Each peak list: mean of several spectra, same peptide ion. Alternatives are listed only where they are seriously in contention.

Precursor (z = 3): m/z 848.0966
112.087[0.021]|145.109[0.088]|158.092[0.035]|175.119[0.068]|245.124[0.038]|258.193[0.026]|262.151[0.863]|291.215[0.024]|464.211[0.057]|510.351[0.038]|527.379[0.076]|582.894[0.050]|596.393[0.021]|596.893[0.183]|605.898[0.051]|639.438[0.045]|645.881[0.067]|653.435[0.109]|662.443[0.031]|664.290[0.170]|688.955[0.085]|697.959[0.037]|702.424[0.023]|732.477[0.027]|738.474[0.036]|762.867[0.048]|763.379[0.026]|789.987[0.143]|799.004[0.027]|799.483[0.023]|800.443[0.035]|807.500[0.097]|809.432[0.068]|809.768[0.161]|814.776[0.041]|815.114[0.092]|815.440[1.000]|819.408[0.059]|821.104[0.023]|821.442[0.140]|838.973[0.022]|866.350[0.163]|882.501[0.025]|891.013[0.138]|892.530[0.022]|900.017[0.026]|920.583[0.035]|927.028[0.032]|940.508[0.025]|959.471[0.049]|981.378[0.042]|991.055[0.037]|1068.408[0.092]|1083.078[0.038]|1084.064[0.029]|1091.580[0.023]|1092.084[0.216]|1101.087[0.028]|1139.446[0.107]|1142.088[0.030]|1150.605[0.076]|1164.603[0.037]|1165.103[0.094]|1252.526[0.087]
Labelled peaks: 112.087 R-NH3 immonium, 145.109 intact tag, 158.092 y1-NH3, 175.119 y1, 245.124 y2-NH3, 258.193 b1, 262.151 y2, 464.211 y4, 510.351 b3-NH3, 527.379 b3, 596.893 b8-H3PO4^2+, 645.881 b8^2+, 653.435 b9-H3PO4^2+, 664.290 y6, 688.955 b10-H3PO4^2+, 702.424 b9^2+, 738.474 b5, 762.867 y13^2+, 763.379 y13^2+ 13C, 789.987 b12-H3PO4^2+, 807.500 b6-H3PO4, 815.440 precursor-H3PO4^3+, 819.408 y14^2+, 838.973 b12^2+, 866.350 y8, 891.013 b14-H3PO4^2+, 920.583 b7-H3PO4, 959.471 y17-H3PO4^2+, 981.378 y9, 991.055 b16-H3PO4^2+, 1068.408 y10, 1092.084 b18-H3PO4^2+, 1139.446 y11, 1252.526 y12
Proposed peptide: [iTRAQ4plex]-LLRPNS[Phospho]LK[iTRAQ4plex]LASDSDAESDSR (prob. 0.99)
Modifications: an iTRAQ 4-plex tag on the N-terminus, phosphorylation on S6 and an iTRAQ 4-plex tag on K8; Chemical formula: C97[13C]6H177N30[15N]2O40P; From protein: MAP kinase-activating death domain protein (Madd, Q80U28); Location: 807-826

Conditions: Species: Mus musculus. The fragments were produced by HCD.